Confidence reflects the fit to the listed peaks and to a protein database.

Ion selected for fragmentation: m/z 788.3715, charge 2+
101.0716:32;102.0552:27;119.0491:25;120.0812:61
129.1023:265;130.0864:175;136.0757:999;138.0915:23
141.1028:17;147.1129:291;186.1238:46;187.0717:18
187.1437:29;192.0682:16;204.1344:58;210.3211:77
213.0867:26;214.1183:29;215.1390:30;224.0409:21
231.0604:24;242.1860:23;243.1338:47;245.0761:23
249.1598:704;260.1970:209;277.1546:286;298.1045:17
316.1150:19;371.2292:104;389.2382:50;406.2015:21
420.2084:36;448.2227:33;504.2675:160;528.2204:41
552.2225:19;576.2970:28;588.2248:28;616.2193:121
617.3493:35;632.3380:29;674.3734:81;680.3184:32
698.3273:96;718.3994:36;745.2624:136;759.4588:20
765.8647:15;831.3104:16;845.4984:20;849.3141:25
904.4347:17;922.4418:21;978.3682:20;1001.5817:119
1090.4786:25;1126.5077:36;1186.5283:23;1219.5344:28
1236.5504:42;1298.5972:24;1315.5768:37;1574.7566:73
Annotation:
136.0757  imm(Y)
249.1598  a2
147.1129  y1
277.1546  b2
129.1023  y1-H2O
260.1970  y2
130.0864  y1-NH3
504.2675  y4
745.2624  b6
616.2193  b5
371.2292  y3-H2O
698.3273  y12-NH3^2
389.2382  y3
243.1338  int(LE)
718.3994  y6
617.3493  y5
215.1390  int(IT)
187.1437  int(IT-CO)
588.2248  a5
102.0552  imm(E)
242.1860  y2-H2O
245.0761  int(DE)
406.2015  b3
187.0717  int(EG)
Candidate: YLEGEEITIDELK, carrying an aluminium ion in place of three protons (+23.958 Da) at an undetermined site
Match probability: 90%
Protein match: Elongation factor G (fusA, P80868)

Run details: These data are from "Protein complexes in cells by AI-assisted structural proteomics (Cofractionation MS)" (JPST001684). The specimen is from Bacillus subtilis subsp. subtilis str. 168. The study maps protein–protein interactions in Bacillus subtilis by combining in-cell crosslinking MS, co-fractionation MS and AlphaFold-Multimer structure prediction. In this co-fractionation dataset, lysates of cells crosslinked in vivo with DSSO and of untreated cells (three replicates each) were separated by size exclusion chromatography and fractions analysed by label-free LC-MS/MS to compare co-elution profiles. The digestion used trypsin. Data acquired on Q Exactive.